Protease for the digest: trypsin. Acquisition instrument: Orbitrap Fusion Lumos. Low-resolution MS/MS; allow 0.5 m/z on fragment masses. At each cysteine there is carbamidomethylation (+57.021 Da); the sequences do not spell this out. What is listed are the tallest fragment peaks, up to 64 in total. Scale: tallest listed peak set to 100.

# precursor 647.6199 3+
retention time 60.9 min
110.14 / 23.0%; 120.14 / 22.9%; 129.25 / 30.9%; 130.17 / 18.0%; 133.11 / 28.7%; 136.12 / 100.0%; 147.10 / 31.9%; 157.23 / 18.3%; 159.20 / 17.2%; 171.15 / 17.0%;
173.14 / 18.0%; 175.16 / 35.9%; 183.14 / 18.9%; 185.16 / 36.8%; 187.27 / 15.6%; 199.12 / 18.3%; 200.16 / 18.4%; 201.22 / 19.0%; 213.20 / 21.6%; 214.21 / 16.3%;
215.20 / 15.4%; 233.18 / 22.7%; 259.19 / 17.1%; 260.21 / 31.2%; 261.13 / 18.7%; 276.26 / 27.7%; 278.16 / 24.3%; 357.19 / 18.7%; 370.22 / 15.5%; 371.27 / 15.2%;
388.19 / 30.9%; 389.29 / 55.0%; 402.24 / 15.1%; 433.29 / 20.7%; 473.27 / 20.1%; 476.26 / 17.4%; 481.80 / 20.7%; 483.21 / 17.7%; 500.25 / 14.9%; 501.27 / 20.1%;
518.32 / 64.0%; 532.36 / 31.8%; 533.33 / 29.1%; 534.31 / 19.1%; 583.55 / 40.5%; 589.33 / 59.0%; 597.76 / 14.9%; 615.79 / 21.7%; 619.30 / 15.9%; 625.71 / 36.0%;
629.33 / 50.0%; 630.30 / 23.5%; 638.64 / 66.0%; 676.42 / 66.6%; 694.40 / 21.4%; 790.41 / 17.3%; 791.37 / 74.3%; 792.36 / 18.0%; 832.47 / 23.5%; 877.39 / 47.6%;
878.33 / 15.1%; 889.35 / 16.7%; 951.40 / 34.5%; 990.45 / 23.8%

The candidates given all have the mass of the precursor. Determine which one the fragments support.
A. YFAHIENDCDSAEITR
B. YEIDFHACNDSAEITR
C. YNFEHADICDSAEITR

Which one? C, YNFEHADICDSAEITR. b and y ions matched to peaks: 14 for A, 10 for B and 18 for C.

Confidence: very strong
Fragment annotation:
ion	m/z
Y immonium	136.12
y7	791.37
y6	676.42
y4	518.32
y5	589.33
y3	389.29
b7	877.39
y11(2+)	625.71
y1	175.16
y8	951.40
y2	276.26
b2	278.16
b8	990.45
y14(2+)	832.47
H immonium	110.14
F immonium	120.14
y12(2+)	694.40
y4-NH3	501.27
y7 iso1	792.36
y8(2+)	476.26
y2-NH3	259.19
y15(2+)	889.35
b7 iso1	878.33